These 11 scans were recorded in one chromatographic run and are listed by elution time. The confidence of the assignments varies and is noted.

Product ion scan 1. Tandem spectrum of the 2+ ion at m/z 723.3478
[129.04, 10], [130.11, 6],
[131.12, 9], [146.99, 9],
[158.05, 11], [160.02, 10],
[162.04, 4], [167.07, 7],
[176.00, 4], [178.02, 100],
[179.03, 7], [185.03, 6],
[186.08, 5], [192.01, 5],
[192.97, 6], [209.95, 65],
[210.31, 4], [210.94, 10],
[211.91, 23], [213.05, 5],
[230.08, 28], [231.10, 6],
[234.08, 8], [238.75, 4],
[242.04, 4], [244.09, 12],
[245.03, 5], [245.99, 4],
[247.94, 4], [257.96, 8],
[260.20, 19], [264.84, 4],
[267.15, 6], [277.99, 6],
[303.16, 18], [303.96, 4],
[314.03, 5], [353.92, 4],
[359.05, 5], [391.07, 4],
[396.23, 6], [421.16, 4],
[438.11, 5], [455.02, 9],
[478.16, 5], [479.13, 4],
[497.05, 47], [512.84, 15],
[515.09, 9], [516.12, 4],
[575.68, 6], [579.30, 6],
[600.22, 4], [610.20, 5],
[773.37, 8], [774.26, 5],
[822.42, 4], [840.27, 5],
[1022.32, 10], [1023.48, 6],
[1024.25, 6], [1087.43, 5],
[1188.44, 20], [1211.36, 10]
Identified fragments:
mz,ion
146.99,y1 +K
247.94,y2 +T
478.16,y4 +ET
579.30,y5 +T
773.37,y7 +GH
1087.43,y10 +NAE
1188.44,y11 +T
257.96,b2 +[+57.0215]-TV
359.05,b3 +T
129.04,y1-H2O
455.02,b4-H2O
131.12,a1
230.08,a2 or y2-H2O
774.26,y7 isotope
Assignment: [+57.0215]-TVTNAEGHTETTK, probability 70%; else anything else, probability 30%

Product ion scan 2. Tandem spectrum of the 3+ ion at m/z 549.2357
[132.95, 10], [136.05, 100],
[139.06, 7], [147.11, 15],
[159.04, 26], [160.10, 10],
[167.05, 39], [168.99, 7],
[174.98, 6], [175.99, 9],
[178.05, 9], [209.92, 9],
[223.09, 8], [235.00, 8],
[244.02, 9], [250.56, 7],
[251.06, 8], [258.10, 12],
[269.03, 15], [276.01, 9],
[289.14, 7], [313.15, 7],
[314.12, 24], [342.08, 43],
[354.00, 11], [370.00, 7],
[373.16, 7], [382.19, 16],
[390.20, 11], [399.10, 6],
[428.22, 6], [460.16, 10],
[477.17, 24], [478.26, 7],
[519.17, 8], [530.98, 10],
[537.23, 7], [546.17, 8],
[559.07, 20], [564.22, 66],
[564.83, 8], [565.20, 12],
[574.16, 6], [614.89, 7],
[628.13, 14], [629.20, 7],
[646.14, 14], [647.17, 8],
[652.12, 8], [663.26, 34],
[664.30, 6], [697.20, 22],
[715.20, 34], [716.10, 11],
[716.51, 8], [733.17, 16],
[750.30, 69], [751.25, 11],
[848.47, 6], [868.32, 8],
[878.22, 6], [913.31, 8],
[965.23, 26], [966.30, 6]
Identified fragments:
mz,ion
147.11,y1 +K
276.01,y2 +E
390.20,y3 +N
477.17,y4 +S
564.22,y5 +S
663.26,y6 +V
913.31,y8 +YS
342.08,b2 +H[+57.0215]F
399.10,b3 +G
559.07,b4 +C[+57.0215]
646.14,b5 +S
733.17,b6 +S
258.10,y2-H2O
373.16,y3-NH3
460.16,y4-NH3
546.17,y5-H2O
628.13,b5-H2O
715.20,b6-H2O
878.22,b7-H2O
167.05,a1
314.12,a2
750.30,y7 or b13 2+
136.05,Imm-Y
478.26,y4 isotope
629.20,b5-H2O isotope
664.30,y6 isotope
716.10,b6-H2O isotope
Assignment: H[+57.0215]FGC[+57.0215]SSYSVSSNEK, probability 45%; else [+57.0215]-HFGC[+57.0215]SSYSVSSNEK, probability 30%; else anything else, probability 25%
Localization is not certain.

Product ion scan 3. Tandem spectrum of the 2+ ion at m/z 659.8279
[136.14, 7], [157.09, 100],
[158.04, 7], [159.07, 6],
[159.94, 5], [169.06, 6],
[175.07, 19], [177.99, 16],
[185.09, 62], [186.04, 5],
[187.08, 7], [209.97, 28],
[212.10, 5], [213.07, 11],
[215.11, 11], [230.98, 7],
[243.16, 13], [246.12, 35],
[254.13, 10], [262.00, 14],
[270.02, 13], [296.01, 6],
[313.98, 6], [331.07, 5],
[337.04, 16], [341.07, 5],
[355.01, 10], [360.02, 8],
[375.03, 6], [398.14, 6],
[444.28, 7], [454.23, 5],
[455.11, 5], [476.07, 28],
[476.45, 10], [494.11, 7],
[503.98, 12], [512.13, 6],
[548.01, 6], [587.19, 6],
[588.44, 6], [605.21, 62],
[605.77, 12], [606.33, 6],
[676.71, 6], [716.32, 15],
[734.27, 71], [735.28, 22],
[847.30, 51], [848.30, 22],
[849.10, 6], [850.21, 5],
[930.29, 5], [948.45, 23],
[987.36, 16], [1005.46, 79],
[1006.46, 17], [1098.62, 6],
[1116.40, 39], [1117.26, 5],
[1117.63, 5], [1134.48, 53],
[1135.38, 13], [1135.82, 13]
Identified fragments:
mz,ion
175.07,y1 +R
246.12,y2 +A
375.03,y3 +E
476.07,y4 +T
605.21,y5 +E
734.27,y6 +E
847.30,y7 +L
948.45,y8 +T
1005.46,y9 +G
1134.48,y10 +E
185.09,b2 +AL
313.98,b3 +E
587.19,y5-H2O
716.32,y6-H2O
987.36,y9-H2O
296.01,b3-H2O
454.23,b5-H2O
444.28,a5
157.09,a2 or y1-H2O
735.28,y6 isotope
848.30,y7 isotope
1006.46,y9 isotope
1135.38,y10 isotope
Assignment: ALEGTLEETEAR, probability 99%

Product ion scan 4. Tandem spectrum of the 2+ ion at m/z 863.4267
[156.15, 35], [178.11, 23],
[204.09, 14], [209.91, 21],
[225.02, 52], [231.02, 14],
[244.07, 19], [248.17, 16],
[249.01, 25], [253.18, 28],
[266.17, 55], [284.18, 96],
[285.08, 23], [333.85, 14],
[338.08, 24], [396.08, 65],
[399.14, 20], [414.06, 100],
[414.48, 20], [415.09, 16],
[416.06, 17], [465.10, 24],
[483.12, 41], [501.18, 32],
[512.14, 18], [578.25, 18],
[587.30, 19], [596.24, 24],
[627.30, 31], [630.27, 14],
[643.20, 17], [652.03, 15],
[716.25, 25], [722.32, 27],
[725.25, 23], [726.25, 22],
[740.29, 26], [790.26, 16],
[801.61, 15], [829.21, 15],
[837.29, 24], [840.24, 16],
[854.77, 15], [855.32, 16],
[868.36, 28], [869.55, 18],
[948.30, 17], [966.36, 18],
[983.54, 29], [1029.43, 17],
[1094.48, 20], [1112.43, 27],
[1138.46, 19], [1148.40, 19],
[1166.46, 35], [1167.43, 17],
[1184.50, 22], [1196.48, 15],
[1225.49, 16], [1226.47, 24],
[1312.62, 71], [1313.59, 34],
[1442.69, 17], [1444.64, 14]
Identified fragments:
mz,ion
284.18,y2 +HK
399.14,y3 +D
512.14,y4 +L
627.30,y5 +D
740.29,y6 +L
868.36,y7 +K
983.54,y8 +D
1112.43,y9 +E
1225.49,y10 +L
1312.62,y11 +S
414.06,b3 +EFH
501.18,b4 +S
1442.69,b12
266.17,y2-H2O
966.36,y8-NH3
1094.48,y9-H2O
396.08,b3-H2O
483.12,b4-H2O
596.24,b5-H2O
725.25,b6-H2O
840.24,b7-H2O
1196.48,b10-H2O
249.01,a2
869.55,y7 isotope
1313.59,y11 isotope
Assignment: EFHSLEDKLDLDHK, probability 99%

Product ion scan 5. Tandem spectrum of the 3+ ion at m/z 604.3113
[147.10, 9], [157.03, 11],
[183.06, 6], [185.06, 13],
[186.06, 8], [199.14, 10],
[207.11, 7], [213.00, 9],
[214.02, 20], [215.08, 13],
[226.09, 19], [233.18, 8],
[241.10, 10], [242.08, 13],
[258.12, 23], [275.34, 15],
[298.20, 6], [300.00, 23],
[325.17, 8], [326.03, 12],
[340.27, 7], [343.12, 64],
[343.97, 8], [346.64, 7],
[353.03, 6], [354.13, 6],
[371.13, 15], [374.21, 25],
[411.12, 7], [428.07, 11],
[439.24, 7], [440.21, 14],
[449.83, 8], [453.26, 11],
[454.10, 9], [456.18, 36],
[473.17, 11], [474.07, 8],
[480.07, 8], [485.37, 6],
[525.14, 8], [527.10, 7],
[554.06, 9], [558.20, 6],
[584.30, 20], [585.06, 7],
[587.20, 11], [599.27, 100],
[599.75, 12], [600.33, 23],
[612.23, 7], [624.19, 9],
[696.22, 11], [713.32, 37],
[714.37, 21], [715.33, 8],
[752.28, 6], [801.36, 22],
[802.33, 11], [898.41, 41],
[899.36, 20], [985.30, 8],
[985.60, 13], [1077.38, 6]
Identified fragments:
mz,ion
147.10,y1 +K
374.21,y3 +VQ
599.27,y5 +PQ
714.37,y6 +D
801.36,y7 +S
898.41,y8 +P
449.83,y8 2+
985.60,y9 +S
157.03,b1 +[+57.0215]-V
214.02,b2 +G
343.12,b3 +E
456.18,b4 +L
584.30,b5 +Q
713.32,b6 +E
258.12,y2-NH3
325.17,b3-H2O
439.24,b4-NH3
715.33,y6 isotope
802.33,y7 isotope
899.36,y8 isotope
Assignment: [+57.0215]-VGELQELSPSDPQVQK, probability 90%

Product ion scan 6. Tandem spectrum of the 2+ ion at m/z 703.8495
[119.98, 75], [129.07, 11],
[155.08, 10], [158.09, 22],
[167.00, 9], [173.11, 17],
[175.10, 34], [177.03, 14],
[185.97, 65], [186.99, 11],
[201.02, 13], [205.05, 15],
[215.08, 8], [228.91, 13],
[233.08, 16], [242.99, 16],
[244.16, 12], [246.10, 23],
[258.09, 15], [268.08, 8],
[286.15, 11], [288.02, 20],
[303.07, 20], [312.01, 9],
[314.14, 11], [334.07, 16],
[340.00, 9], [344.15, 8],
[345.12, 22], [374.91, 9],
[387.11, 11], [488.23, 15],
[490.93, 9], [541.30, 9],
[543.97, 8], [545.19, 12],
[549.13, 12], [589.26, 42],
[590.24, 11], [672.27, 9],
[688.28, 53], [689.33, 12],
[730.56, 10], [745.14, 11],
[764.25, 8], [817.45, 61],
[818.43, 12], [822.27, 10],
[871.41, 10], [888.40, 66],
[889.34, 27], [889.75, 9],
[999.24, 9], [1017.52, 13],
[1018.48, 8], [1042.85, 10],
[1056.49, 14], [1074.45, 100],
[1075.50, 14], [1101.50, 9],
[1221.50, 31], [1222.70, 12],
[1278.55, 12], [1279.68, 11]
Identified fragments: nothing assigned
Assignment: not identified

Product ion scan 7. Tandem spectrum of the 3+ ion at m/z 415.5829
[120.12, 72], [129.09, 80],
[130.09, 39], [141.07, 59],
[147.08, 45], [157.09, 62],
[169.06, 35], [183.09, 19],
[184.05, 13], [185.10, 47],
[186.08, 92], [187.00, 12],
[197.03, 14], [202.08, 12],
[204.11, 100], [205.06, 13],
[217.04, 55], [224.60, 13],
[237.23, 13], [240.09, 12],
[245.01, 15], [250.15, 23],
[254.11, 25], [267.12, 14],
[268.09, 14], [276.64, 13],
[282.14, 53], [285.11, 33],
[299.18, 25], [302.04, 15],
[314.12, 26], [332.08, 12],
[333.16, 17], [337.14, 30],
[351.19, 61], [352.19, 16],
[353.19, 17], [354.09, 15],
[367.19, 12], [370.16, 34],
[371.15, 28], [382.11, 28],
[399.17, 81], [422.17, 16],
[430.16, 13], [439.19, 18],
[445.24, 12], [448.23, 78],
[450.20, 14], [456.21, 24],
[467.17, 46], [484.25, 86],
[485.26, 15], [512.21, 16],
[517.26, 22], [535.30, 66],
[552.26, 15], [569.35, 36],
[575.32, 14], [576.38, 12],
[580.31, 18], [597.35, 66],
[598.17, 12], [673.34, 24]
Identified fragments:
mz,ion
147.08,y1 +K
204.11,y2 +G
351.19,y3 +F
448.23,y4 +P
535.30,y5 +S
370.16,b3 +[+57.0215]-IKA
484.25,b4 +N
597.35,b5 +L
399.17,b7 2+ +LS
129.09,y1-H2O
333.16,y3-H2O
186.08,y2-H2O or b3 2+
299.18,b2 or b5 2+
120.12,Imm-F
485.26,b4 isotope
598.17,b5 isotope
Assignment: [+57.0215]-IKANLLSPFGK, probability 70%; else anything else, probability 30%

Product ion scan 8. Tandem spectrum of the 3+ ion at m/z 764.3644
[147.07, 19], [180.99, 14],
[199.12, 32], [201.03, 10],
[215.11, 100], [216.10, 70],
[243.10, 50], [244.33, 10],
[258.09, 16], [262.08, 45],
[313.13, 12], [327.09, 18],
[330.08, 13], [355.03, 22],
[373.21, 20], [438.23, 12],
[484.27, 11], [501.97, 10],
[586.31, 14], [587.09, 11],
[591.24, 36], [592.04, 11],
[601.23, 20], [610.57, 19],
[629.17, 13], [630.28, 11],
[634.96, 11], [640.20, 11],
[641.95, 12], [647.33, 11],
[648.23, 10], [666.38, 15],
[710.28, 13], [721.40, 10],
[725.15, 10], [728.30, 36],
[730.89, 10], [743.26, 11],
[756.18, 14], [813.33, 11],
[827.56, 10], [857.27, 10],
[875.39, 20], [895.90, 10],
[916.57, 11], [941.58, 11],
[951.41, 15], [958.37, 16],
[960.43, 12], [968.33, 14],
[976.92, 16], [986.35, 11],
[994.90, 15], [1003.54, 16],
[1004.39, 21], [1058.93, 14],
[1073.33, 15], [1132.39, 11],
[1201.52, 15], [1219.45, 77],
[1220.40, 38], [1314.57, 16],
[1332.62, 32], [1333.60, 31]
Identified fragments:
mz,ion
147.07,y1 +K
262.08,y2 +D
591.24,y5 +SLE
728.30,y6 +H
875.39,y7 +F
438.23,y7 2+
1004.39,y8 +E
1132.39,y9 +Q
1219.45,y10 +S
610.57,y10 2+
1332.62,y11 +L
730.89,y12 2+ +K
895.90,y15 2+ +ENS
960.43,y16 2+ +Q
1003.54,y17 2+ +S
710.28,y6-H2O
1201.52,y10-H2O
601.23,y10-H2O 2+
1314.57,y11-H2O
355.03,b3-H2O
813.33,b7-H2O
258.09,a2
373.21,b3 or y3-H2O
592.04,y5 isotope
1220.40,y10 isotope
1333.60,y11 isotope
Assignment: [+43.0058]-IESQENSKLSQEFHSLEDK, probability 40%; else anything else, probability 60%

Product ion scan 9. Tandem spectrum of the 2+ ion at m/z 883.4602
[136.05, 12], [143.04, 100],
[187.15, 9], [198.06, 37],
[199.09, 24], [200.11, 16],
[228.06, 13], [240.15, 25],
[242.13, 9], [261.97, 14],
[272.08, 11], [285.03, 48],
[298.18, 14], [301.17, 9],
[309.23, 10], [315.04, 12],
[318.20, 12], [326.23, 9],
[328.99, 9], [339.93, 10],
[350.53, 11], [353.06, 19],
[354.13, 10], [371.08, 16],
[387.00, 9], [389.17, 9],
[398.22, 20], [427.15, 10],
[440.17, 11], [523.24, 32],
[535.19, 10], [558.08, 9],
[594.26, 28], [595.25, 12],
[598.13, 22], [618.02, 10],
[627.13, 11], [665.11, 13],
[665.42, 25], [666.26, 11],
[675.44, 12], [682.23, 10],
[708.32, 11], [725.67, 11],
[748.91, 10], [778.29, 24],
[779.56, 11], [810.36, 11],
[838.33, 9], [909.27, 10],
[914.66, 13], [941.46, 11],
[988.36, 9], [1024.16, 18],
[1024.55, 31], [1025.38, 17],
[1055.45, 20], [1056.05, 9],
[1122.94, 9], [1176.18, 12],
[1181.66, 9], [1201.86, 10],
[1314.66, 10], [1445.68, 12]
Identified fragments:
mz,ion
523.24,y5
594.26,y6 +A
665.42,y7 +A
778.29,y8 +L
941.46,y9 +Y
1055.45,y10 +N
285.03,b2 +[+57.0215]-LN
398.22,b3 +L
598.13,b5 +EA
988.36,b8 +INY
143.04,a1
136.05,Imm-Y
595.25,y6 isotope
666.26,y7 isotope
Assignment: [+57.0215]-LNLEAINYLAAGGDFK, probability 75%; else anything else, probability 25%

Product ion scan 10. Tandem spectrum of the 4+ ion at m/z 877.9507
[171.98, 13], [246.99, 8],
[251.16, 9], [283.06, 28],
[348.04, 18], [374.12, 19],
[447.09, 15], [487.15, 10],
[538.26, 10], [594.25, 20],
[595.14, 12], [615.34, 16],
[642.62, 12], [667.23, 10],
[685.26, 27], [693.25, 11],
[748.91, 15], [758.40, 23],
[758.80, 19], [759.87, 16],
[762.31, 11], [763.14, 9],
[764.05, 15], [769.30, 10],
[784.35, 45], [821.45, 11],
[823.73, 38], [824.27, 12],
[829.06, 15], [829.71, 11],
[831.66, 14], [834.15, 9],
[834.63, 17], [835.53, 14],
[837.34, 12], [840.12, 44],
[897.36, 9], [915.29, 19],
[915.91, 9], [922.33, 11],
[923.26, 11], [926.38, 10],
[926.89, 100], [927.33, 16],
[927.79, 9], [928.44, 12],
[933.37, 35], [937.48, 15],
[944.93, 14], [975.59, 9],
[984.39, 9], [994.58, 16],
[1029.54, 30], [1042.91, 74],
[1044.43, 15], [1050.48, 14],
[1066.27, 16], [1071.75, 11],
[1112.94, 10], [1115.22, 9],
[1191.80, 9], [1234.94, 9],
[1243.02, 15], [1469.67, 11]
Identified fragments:
mz,ion
348.04,y3 +NSK
447.09,y4 +V
594.25,y5 +F
693.25,y6 +V
821.45,y7 +Q
984.39,y8 +Y
1469.67,y12
251.16,b2 +LH
538.26,b5 +TDA
685.26,b6 +F
784.35,b7 +V
667.23,b6-H2O
Assignment: LHTDAFVPGQPFELQFLVLENEYQVFVNSK, probability 90%

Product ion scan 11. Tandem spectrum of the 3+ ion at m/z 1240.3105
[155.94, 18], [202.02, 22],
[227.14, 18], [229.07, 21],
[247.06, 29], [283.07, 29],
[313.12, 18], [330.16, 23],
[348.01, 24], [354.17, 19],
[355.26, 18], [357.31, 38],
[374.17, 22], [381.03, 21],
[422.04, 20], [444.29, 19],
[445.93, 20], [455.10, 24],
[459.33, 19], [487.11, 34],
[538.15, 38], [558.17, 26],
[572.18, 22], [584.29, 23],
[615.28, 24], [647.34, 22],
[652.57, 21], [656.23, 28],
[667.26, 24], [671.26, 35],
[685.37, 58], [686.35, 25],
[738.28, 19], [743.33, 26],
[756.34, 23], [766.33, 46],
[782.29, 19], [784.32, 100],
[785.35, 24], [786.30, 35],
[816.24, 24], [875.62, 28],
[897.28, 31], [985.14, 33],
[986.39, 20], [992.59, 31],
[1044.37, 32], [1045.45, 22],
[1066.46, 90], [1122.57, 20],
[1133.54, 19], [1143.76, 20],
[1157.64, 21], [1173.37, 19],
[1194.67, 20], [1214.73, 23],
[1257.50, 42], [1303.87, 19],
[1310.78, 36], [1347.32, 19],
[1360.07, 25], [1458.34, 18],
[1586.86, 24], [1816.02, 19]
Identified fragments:
mz,ion
229.07,y2 +PI
357.31,y3 +K
444.29,y4 +S
558.17,y5 +N
1194.67,y10
538.15,b5
685.37,b6 +F
784.32,b7 +V
1066.46,b10 +PGQ
1310.78,b12 +PF
656.23,b12 2+
1458.34,b25 2+
667.26,b6-H2O
766.33,b7-H2O
756.34,a7
686.35,b6 isotope
785.35,b7 isotope
Assignment: LHTDAFVPGQPFELQFLVLENEYQVFVNSKPI, probability 90%

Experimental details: Digestion was done with trypsin. Fragment ions were generated by HCD. Expect fragment mass errors of up to 0.5 m/z.